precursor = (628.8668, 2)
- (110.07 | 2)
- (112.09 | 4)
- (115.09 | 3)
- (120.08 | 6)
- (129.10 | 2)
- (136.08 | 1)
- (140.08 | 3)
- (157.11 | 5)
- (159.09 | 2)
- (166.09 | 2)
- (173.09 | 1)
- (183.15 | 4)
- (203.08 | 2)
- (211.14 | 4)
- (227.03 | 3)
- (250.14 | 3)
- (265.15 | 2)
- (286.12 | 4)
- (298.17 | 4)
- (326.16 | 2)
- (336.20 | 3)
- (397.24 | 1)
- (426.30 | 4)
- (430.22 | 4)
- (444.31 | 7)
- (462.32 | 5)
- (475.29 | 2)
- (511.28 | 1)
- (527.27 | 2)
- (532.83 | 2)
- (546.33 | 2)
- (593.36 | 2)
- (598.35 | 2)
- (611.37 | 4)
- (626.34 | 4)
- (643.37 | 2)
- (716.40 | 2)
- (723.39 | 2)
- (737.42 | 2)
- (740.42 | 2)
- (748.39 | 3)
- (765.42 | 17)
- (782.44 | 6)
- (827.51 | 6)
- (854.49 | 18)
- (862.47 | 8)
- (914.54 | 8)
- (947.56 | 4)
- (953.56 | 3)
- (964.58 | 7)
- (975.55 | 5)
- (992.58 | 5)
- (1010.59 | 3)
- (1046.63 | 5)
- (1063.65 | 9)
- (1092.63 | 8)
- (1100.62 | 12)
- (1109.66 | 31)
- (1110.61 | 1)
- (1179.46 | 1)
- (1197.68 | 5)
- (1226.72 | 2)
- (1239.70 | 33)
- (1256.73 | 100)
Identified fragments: y1 (166.09) | y2 (265.15) | y4 (475.29) | y7 (827.51) | y8 (914.54) | y9 (1100.62) | b3 (430.22) | b4 (527.27) | b5 (626.34) | b6 (782.44) | b8 (992.58) | b9++ (546.33) | b2-NH3 (326.16) | b6-NH3 (765.42) | b7-NH3 (862.47) | b8-NH3 (975.55) | a5 (598.35) | a8 (964.58) | parent (1256.73) | imm. R-NH3 (112.09) | imm. F (120.08) | imm. W (159.09)
Hits:
  RWSPVRPLVF, confident
Mods: none | Calculated monoisotopic mass: 1255.7190 Da | Error: +0.1 ppm | Bonds covered: 8 of 9 | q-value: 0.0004 | Observed mass: 1255.719 Da

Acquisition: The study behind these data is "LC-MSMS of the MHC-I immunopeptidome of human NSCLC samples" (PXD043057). Organism of origin: Homo sapiens. Conditions of this sample: material: lung tumor tissue; clinical group: non-small cell lung carcinoma; extract: MHC class I immunoprecipitation (W6/32), eluted peptides. Measurement was carried out with no protease digestion. Which instrument? orbitrap.